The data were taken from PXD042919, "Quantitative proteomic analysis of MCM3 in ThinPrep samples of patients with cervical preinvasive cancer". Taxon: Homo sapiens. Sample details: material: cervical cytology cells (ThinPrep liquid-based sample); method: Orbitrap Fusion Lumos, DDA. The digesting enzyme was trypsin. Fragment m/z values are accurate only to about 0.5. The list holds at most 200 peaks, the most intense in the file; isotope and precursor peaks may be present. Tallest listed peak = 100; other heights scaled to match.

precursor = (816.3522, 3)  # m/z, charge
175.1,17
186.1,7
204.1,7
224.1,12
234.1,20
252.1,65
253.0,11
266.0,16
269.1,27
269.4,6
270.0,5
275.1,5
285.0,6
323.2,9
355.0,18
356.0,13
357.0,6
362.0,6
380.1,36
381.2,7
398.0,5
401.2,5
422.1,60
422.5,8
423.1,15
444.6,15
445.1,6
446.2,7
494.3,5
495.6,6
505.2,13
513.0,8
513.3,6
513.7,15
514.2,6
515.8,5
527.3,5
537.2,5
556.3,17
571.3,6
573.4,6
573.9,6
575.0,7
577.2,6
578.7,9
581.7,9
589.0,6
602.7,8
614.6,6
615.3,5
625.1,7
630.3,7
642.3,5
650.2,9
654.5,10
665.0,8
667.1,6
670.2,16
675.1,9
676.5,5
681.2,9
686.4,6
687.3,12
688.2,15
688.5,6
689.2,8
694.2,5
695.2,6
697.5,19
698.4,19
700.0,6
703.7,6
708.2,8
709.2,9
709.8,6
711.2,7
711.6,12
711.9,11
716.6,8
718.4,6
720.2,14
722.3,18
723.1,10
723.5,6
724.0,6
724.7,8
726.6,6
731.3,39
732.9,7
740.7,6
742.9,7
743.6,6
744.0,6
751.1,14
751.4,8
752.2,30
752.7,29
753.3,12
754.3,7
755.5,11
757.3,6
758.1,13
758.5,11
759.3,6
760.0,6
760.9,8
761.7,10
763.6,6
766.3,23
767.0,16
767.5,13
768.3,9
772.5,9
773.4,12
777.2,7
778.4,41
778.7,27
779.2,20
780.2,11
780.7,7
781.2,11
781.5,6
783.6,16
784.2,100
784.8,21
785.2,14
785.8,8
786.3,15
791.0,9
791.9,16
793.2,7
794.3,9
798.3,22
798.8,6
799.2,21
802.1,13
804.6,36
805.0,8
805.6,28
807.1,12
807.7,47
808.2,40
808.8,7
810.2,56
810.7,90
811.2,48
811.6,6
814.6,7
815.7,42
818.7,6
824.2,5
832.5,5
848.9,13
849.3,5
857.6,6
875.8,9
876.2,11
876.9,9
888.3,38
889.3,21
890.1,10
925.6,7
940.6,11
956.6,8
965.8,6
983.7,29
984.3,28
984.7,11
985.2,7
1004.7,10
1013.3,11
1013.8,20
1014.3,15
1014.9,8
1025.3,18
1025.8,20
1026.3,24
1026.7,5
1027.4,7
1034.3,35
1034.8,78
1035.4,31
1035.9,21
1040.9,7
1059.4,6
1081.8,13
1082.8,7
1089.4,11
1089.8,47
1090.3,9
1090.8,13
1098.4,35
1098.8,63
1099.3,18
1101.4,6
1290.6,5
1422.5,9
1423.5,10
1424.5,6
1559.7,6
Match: GGHQTSESC(+57.02)RGAGHHHTLDSC(+57.02)R - confident, 99%
Modified residues: carbamidomethylation on C9 and carbamidomethylation on C21
Precursor mass error: -0.6 ppm
Matched intensity: 27%
Bond coverage: 15 of 21
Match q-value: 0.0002
Species: Homo sapiens
Order taken from the database: T5-S6, C9-G11, A12-G13, S20-C21
Interpreted peaks:
  175.1 y1
  224.1 a3
  234.1 b3-18
  252.1 b3
  380.1 b4
  381.2 b4 iso1
  422.1 y3
  537.2 y4
  581.7 y9^2
  650.2 y5
  711.9 b14^2
  751.4 y6
  766.3 b8-18
  778.4 y20^3
  784.2 b8
  810.7 p-18^3
  848.9 b16^2
  875.8 y15^2
  888.3 y7
  889.3 y7 iso1
  940.6 y16^2
  1025.3 y8
  1034.8 y18^2
  1098.8 y19^2
  1290.6 y11
  1422.5 b14
  1559.7 b15